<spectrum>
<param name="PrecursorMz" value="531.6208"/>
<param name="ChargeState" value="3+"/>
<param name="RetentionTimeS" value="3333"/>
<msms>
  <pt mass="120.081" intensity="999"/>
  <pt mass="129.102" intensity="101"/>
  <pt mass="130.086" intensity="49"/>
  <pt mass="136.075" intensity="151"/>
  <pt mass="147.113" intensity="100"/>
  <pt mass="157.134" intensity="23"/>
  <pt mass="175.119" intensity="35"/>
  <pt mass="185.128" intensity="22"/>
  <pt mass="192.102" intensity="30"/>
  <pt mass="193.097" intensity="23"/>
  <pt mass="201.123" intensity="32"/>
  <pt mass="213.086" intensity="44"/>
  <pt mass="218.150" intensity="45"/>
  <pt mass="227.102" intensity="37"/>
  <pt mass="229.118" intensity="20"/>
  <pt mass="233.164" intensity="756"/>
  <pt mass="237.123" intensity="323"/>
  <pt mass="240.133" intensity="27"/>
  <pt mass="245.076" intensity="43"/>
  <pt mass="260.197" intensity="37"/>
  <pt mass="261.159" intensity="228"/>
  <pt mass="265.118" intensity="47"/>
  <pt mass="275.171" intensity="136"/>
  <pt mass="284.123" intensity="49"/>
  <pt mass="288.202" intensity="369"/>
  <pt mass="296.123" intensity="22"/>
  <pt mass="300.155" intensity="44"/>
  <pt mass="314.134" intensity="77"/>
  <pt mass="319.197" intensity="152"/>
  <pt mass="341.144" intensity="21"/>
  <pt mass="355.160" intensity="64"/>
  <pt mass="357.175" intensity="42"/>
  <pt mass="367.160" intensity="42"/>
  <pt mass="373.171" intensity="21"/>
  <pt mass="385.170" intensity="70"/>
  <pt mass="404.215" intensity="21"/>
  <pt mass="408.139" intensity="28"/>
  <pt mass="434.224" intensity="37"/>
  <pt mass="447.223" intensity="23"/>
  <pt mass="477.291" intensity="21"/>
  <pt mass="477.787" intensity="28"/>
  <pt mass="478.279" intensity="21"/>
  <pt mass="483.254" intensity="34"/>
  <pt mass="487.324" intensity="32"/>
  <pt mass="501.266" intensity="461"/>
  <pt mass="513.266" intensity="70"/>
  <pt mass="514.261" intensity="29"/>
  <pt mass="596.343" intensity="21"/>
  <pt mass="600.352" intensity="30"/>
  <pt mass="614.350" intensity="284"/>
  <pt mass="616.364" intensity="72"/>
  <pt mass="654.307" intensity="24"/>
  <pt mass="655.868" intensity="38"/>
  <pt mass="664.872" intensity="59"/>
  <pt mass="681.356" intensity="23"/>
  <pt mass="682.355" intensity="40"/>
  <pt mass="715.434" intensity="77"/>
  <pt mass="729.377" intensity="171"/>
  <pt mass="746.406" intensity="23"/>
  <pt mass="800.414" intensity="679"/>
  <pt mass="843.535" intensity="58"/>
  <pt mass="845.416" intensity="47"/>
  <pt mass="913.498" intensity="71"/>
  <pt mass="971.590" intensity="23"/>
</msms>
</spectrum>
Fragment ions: y1-H2O at 129.10, y1-NH3 at 130.09, Y immonium at 136.08, y1 at 147.11, a2 at 237.12, y2 at 260.20, b2 at 265.12, y8-H2O++ at 477.29, y8-NH3++ at 477.79, y4 at 487.32, y10++ at 600.35, y5 at 616.36, y11-H2O++ at 655.87, y11++ at 664.87, y6 at 715.43, y12++ at 746.41, y7 at 843.54, y8 at 971.59
Leading candidate: TYEDIQKVEVQLK
Certainty: very strong, 99%
Modified residues: none
Elemental formula: C71H117N17O24
Backbone bonds with an ion: 10 of 12
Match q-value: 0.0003
From protein: Ribosomal subunit interface protein (raiA, D8DU26)
Position in protein: 30-42
Organism: Segatella baroniae
Observed mass: 1591.841 Da
Further peaks fit a co-eluting peptide: FLADLPEGAK [z=2] - y2 at 218.15, b2 at 261.16, y3 at 275.17, y4 at 404.22, b4 at 447.22, y5 at 501.27, y6 at 614.35, y7 at 729.38, y8 at 800.41, y9 at 913.50

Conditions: Material from Segatella baroniae B14 was analysed. The sample: strain: B14; material: cells; medium: M2-B. Digest: trypsin. The instrument was Q Exactive HF, and the fragmentation method was HCD.